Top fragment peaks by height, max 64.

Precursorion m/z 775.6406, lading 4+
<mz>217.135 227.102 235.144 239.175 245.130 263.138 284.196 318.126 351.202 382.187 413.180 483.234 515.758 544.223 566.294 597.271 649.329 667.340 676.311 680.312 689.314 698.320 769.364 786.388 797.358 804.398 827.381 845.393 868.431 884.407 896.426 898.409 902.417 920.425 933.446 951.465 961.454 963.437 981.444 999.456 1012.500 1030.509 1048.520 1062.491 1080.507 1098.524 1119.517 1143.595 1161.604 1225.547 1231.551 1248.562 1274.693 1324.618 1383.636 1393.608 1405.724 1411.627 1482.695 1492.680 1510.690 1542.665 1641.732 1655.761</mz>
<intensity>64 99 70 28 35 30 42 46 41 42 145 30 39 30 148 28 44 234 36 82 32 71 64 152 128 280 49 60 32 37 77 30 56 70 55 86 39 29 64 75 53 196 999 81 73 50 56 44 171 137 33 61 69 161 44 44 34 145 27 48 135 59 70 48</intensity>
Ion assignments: internal ML-CO 217.14, internal PE 227.10, internal VY-CO 235.14, internal ML 245.13, internal VY 263.14, b3 284.20, internal WM 318.13, y3 351.20, internal PFH 382.19, internal PEW 413.18, internal PFHT 483.23, y10-H2O^2 515.76, internal PEWM 544.22, y6 566.29, y7-H2O 649.33, y7 667.34, y8-H2O 786.39, y8 804.40, y9 951.47, b17-NH3^2 961.45, y10-H2O 1030.51, y10 1048.52, y11-H2O 1143.60, y11 1161.60, y12 1274.69, y13 1405.72
Candidate: AIVYENGPHVTTPEWMLLPFHTGGTFGK (90%)
Elemental formula: C145H211N35O39S
Mass error: +0.3 ppm
Matched intensity: 57%
Cleavages seen: 10 of 27
Order not shown by the fragments: A1-V3, Y4-W15, G23-T25, F26-K28

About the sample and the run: Species: Priestia megaterium NBRC 15308 = ATCC 14581. The study examines the expression of two isoleucyl-tRNA synthetase genes (ileS1, constitutive; ileS2, stress-induced and conferring mupirocin resistance) in Priestia megaterium. Cells were grown under control conditions and with mupirocin, and their proteomes were analysed. Sample details: strain: NBRC 15308 (ATCC 14581). Cleaved with trypsin. Instrument | Q Exactive.